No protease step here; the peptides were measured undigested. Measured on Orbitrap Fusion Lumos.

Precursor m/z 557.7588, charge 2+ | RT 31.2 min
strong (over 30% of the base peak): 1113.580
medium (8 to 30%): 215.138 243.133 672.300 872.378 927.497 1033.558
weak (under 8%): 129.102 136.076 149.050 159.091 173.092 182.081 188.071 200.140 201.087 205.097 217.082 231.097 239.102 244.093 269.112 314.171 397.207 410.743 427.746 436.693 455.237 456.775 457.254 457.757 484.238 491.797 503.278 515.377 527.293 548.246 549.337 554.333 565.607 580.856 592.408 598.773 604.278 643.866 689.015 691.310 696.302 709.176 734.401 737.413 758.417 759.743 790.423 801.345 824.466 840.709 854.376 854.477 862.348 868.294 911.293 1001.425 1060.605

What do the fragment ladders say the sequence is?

From precursor m/z 557.7588 and charge 2+, the neutral mass comes to 1113.503 Da.

In the y series, reading runs from the C-terminus and begins at water plus a proton (19.018):
y1 182.081: +163.063 = Y
y2 269.112: +87.031 = S
y3 397.207: +128.095 = K
y4 484.238: +87.031 = S
y6 672.300: +188.062 = a gap, perhaps G + M, or S + T
y7 801.345: +129.045 = E
y8 872.378: +71.033 = A
y9 1001.425: +129.047 = E
Spacing between the final y ion and MH+: 113.09 = L/I

b series (read from the N-terminus; start 1.007, a proton):
b2 243.133: +242.126 = a gap, perhaps E + L/I, or K + N
b3 314.171: +71.038 = A

That gives LEAE<gap 188.062>SKSY; these steps do not settle the rest. Each L may be isoleucine.

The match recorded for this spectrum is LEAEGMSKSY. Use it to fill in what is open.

188.062 Da is GM, whose residues add up to 188.062.
The whole peptide comes to 1113.501 Da, against 1113.503 measured.

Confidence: secure
Fragment ions: 182.08 y1, 269.11 y2, 397.21 y3, 484.24 y4, 672.30 y6, 801.35 y7, 872.38 y8, 436.69 y8^2+, 1001.43 y9, 243.13 b2, 314.17 b3, 854.38 y8-18, 215.14 a2, 136.08 immonium Y